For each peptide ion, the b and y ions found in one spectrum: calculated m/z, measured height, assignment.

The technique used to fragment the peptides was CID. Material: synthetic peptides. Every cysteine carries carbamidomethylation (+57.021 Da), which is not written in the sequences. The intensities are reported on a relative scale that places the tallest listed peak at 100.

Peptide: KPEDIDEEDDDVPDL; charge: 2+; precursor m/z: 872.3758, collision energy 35
[
344.182,36 y3
443.250,3 y4
470.225,2 b4
583.309,1 b5
651.254,1 b11 2+
698.336,2 b6
700.789,5 b12 2+
749.315,5 b13 2+
788.331,3 y7
806.828,14 b14 2+
827.378,2 b7
917.373,1 y8
956.421,3 b8
1046.416,1 y9
1071.448,2 b9
1186.475,2 b10
1301.502,4 b11
1400.570,100 b12
]

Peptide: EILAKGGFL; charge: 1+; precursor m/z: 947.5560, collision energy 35
[
356.218,14 b3
427.255,29 b4
521.308,66 y5
555.350,17 b5
592.345,51 y6
612.372,22 b6
669.393,33 b7
705.429,38 y7
816.461,100 b8
818.513,9 y8
]

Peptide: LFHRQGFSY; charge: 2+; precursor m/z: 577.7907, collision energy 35
[
182.081,3 y1
261.160,3 b2
269.113,11 y2
370.204,2 b6 2+
379.185,1 y6 2+
398.219,10 b3
416.182,2 y3
443.738,25 b7 2+
447.714,100 y7 2+
473.203,5 y4
487.254,39 b8 2+
521.249,23 y8 2+
554.320,14 b4
601.262,4 y5
682.378,5 b5
739.400,6 b6
757.363,20 y6
886.468,15 b7
894.422,21 y7
973.500,2 b8
]

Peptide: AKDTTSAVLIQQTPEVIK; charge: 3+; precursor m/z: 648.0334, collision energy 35
[
200.139,3 b2
244.658,2 y4 2+
259.134,2 b5 2+
260.197,11 y2
293.184,2 y5 2+
315.166,3 b3
343.708,2 y6 2+
359.265,6 y3
387.703,4 b8 2+
407.737,4 y7 2+
416.214,4 b4
444.245,26 b9 2+
471.766,30 y8 2+
488.308,4 y4
500.787,40 b10 2+
517.262,5 b5
528.308,37 y9 2+
564.817,50 b11 2+
585.361,100 y5
604.294,12 b6
628.846,34 b12 2+
634.385,12 y11 2+
669.903,3 y12 2+
675.331,12 b7
679.370,20 b13 2+
686.408,80 y6
713.419,3 y13 2+
763.943,2 y14 2+
774.399,42 b8
792.417,10 b15 2+
814.467,70 y7
841.952,24 b16 2+
871.980,3 y16 2+
887.483,66 b9
898.494,41 b17 2+
942.525,57 y8
1000.567,32 b10
1055.609,12 y9
1128.626,9 b11
1168.694,4 y10
]

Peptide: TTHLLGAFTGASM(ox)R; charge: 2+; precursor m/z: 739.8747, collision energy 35
[
322.154,5 y2
340.162,14 b3
409.186,7 y3
453.246,28 b4
480.223,6 y4
513.755,1 y10 2+
537.245,21 y5
566.330,48 b5
570.298,2 y11 2+
579.301,1 b12 2+
623.351,13 b6
638.293,62 y6
638.827,16 y12 2+
689.351,3 y13 2+
694.388,26 b7
785.361,30 y7
841.457,18 b8
856.398,20 y8
913.420,100 y9
942.504,16 b9
999.526,4 b10
1026.504,65 y10
1070.563,10 b11
1139.588,22 y11
1157.595,1 b12
1304.630,2 b13
]

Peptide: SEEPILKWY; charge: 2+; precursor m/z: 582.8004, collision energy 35
[
182.081,11 y1
217.082,31 b2
346.124,33 b3
361.715,3 y5 2+
368.160,33 y2
410.242,10 y6 2+
443.177,4 b4
474.763,13 y7 2+
492.263,20 b8 2+
496.255,44 y3
539.284,3 y8 2+
556.261,14 b5
609.340,19 y4
669.345,44 b6
722.424,4 y5
797.440,25 b7
819.476,100 y6
948.519,19 y7
983.520,34 b8
]

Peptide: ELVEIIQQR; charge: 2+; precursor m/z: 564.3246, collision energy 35
[
175.119,4 y1
243.134,15 b2
303.178,27 y2
342.202,17 b3
393.727,5 y6 2+
431.236,81 y3
443.261,23 y7 2+
471.245,14 b4
499.803,1 y8 2+
544.320,100 y4
584.329,21 b5
657.404,42 y5
697.413,19 b6
786.447,50 y6
825.472,8 b7
885.515,19 y7
953.530,4 b8
]

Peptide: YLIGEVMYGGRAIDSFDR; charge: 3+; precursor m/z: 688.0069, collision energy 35
[
277.155,13 b2
390.239,4 b3
518.762,3 y9 2+
524.246,6 y4
547.273,5 y10 2+
576.303,4 b5
620.313,4 b11 2+
628.805,4 y11 2+
639.273,7 y5
655.832,7 b12 2+
675.371,4 b6
694.325,3 y12 2+
712.374,3 b13 2+
743.859,14 y13 2+
752.357,2 y6
769.887,2 b14 2+
806.412,2 b7
808.380,7 y14 2+
823.394,3 y7
836.891,55 y15 2+
893.433,100 y16 2+
944.451,1 b17 2+
949.975,4 y17 2+
969.475,2 b8
]

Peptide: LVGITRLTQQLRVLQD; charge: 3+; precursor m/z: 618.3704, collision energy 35
[
213.160,5 b2
262.103,3 y2
375.187,1 y3
383.265,1 b4
474.256,2 y4
555.835,3 b10 2+
630.357,3 y5
685.399,2 y11 2+
690.428,5 b12 2+
735.923,14 y12 2+
739.962,10 b13 2+
743.441,1 y6
792.465,2 y13 2+
796.504,22 b14 2+
820.976,100 y14 2+
860.533,43 b15 2+
870.510,4 y15 2+
871.500,2 y7
]